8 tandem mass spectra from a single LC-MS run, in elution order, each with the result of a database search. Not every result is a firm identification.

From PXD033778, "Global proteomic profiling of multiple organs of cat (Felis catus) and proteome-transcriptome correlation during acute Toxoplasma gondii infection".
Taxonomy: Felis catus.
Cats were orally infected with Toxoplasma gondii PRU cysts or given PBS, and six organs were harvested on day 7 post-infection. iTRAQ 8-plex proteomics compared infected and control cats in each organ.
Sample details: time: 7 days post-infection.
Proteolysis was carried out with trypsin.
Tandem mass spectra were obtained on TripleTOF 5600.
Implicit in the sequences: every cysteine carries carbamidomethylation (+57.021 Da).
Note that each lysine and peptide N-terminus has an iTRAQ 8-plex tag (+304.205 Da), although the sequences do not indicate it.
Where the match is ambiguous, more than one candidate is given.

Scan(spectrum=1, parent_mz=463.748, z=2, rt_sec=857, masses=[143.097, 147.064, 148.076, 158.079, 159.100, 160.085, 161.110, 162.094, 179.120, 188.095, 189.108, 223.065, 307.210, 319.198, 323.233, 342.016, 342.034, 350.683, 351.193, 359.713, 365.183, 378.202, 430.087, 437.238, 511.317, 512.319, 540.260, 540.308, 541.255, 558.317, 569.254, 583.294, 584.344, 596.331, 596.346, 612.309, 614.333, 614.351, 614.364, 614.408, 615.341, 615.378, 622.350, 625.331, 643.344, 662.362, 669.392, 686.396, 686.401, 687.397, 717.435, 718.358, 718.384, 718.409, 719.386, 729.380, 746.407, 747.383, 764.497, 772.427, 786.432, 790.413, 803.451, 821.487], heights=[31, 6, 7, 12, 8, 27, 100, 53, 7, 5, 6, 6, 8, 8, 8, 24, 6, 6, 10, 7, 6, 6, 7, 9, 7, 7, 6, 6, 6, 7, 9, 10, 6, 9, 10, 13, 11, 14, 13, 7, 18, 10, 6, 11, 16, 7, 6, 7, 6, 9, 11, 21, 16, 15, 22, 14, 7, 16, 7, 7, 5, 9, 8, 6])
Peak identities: none
Candidates, best first: unassigned

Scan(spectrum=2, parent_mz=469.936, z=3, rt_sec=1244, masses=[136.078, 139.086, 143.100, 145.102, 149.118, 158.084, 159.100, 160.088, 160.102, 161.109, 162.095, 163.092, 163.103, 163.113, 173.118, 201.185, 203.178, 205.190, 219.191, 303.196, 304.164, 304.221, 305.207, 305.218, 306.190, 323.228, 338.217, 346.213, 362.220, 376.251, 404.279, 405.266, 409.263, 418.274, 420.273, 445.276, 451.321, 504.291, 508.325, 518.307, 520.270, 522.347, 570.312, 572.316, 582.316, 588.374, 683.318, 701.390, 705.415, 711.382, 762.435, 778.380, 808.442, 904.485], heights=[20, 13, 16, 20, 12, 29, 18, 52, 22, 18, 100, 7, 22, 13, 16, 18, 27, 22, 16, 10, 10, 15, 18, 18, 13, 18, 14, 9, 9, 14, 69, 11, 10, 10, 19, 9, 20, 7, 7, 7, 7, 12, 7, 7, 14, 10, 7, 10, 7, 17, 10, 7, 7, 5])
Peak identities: none
Candidates, best first: no confident match

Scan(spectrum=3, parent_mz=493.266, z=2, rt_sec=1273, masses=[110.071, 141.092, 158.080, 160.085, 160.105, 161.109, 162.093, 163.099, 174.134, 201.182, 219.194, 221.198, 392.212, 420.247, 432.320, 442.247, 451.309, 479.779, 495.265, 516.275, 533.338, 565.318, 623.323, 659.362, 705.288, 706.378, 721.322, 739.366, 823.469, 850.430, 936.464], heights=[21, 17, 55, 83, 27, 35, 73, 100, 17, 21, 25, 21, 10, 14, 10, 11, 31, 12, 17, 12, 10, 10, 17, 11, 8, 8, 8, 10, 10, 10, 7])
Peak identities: none
Candidates, best first: none found

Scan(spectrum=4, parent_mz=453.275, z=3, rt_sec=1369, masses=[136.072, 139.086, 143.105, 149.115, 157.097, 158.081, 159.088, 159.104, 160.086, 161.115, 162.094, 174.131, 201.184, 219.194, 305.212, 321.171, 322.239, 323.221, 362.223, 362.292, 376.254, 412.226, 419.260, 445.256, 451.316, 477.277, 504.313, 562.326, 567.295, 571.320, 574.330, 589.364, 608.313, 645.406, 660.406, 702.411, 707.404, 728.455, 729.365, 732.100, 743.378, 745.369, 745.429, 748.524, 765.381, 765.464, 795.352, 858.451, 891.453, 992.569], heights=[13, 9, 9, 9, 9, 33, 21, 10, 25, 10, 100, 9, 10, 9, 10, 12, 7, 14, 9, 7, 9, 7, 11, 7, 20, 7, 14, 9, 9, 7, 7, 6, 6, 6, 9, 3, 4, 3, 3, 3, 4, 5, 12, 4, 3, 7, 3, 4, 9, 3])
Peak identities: none
Candidates, best first: none found

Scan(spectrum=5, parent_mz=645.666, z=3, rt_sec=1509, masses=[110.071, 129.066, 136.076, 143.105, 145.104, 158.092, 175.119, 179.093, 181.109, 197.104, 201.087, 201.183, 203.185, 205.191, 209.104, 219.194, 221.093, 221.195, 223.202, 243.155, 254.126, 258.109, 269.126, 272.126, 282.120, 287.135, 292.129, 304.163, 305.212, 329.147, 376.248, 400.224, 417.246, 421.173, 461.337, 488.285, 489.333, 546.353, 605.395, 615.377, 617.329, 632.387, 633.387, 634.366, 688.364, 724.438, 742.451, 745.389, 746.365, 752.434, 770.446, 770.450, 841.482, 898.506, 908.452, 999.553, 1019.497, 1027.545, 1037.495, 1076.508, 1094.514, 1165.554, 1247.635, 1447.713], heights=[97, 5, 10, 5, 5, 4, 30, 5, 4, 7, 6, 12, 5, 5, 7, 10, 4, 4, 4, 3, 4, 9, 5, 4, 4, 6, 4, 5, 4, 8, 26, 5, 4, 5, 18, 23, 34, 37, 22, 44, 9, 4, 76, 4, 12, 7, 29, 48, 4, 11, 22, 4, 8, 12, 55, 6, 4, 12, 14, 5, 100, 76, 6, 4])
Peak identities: none
Candidates, best first: none found

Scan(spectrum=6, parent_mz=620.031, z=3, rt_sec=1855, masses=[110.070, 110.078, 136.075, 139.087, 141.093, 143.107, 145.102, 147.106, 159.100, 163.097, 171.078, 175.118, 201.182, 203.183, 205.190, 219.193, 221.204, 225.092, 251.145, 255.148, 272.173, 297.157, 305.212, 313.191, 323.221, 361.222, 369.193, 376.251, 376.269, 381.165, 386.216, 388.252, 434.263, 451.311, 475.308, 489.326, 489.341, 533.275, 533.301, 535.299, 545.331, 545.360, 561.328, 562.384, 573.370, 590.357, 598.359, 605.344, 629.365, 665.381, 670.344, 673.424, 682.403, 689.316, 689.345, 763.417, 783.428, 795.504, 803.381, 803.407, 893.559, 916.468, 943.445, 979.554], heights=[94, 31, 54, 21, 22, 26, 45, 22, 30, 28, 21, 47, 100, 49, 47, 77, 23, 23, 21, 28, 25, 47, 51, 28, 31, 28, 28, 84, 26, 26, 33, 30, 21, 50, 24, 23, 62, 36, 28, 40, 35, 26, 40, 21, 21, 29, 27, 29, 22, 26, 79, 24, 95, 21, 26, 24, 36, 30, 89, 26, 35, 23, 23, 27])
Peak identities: [(175.118, "y1+"), (545.331, "y5+"), (682.403, "y6+"), (979.554, "y9+"), (376.251, "b1+"), (489.341, "b2+"), (665.381, "y6-NH3+"), (673.424, "b4-H2O+"), (562.384, "a3+"), (605.344, "PLHSGL internal"), (110.070, "Imm-H"), (305.212, "intact tag")]
Candidates, best first:
1. ALTTSTSPLHSGLIR	likely, 65%

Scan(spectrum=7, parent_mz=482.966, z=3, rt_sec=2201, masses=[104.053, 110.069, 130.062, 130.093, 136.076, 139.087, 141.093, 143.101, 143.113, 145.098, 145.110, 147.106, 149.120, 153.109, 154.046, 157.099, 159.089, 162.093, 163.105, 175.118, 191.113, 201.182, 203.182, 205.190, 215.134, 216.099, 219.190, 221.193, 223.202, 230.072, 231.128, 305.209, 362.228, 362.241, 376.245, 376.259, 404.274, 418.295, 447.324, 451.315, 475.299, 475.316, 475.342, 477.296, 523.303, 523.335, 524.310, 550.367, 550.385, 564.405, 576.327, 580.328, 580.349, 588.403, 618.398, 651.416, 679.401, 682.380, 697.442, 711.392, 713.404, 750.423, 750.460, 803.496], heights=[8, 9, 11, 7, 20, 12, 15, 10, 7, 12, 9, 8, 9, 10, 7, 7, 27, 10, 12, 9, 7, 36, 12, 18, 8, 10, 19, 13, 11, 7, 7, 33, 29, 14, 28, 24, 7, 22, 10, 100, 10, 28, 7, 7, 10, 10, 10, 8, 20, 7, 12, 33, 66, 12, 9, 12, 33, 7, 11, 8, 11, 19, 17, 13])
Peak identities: [(451.315, "y1+"), (550.385, "y2+"), (697.442, "y3+"), (376.245, "b1+"), (523.303, "b2+"), (580.349, "b3+"), (679.401, "b4+"), (477.296, "precursor-NH3+++"), (305.209, "intact tag")]
Candidates, best first:
1. AFGVAFVK	very likely, 85%
Protein's organism: Felis catus

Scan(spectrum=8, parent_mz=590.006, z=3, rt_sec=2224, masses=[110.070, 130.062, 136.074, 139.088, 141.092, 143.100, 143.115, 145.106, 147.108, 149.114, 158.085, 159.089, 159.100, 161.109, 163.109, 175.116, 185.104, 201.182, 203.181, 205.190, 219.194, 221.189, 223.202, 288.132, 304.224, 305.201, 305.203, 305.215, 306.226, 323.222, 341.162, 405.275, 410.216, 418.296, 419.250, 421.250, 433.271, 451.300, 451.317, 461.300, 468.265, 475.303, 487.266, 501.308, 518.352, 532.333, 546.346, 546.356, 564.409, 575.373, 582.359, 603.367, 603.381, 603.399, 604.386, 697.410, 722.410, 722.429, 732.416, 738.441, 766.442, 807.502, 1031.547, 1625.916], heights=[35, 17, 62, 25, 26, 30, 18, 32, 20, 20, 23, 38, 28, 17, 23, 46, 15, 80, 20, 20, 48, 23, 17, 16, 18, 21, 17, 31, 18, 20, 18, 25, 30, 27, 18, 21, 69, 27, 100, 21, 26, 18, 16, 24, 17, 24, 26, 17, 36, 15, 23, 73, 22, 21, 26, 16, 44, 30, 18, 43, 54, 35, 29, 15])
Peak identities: none
Candidates, best first: not identified